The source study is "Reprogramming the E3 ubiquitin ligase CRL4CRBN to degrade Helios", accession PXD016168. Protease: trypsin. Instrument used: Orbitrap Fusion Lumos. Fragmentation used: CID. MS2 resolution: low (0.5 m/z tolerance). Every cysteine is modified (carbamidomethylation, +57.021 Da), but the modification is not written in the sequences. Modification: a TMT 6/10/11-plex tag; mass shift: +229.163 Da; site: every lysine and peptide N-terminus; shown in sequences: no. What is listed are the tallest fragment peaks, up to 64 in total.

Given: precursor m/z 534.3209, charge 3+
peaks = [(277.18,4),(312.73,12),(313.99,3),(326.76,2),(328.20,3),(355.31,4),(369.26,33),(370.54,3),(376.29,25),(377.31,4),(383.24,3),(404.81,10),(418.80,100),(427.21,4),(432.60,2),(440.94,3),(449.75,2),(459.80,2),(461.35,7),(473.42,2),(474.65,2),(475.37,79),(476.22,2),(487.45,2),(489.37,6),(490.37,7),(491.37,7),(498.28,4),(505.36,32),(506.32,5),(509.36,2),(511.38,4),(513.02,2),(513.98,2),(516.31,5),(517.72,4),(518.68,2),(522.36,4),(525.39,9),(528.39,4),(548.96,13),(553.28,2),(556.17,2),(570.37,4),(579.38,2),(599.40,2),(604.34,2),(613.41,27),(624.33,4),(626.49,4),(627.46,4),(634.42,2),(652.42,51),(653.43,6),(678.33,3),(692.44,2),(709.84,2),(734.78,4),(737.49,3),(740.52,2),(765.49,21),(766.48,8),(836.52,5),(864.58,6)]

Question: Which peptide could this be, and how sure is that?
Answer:
* GEHALVLFEK: 99%

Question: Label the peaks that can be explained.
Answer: y1 = 376.29 | y2 = 505.36 | y3 = 652.42 | y4 = 765.49 | y5 = 864.58 | y6^2+ = 489.37 | b3 = 553.28 | b4 = 624.33 | b4^2+ = 312.73 | b5 = 737.49 | b5^2+ = 369.26 | b6 = 836.52 | b6^2+ = 418.80 | b7^2+ = 475.37 | b8^2+ = 548.96 | b9^2+ = 613.41 | y3-H2O = 634.42 | y1 isotope = 377.31 | y2 isotope = 506.32 | y3 isotope = 653.43 | y4 isotope = 766.48